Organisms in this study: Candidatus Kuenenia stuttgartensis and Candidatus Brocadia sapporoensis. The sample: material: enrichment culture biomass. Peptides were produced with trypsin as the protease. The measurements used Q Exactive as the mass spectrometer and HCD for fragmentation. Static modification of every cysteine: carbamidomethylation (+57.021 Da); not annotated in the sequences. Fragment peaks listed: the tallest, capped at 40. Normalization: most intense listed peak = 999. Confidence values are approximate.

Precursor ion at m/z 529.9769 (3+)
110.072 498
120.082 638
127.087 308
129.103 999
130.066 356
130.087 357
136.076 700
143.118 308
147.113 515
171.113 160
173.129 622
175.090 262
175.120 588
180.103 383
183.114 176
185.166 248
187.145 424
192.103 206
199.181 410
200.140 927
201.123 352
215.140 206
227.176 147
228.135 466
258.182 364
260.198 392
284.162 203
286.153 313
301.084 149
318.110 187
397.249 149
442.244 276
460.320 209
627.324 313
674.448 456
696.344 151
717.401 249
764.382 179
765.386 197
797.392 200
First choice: LRGDQGSTVTLSILK
Conf.: 99%
PTMs: none
Monoisotopic mass: 1586.8992 Da
Error: +6.1 ppm
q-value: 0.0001
Measured neutral mass: 1586.909 Da
Peak labels:
147.11: y1
260.20: y2
187.15: y3²⁺
460.32: y4
674.45: y6
442.24: b4
627.32: b6
129.10: y1-H2O
130.09: y1-NH3
127.09: b2-NH3²⁺
696.34: b7-H2O
797.39: b8-H2O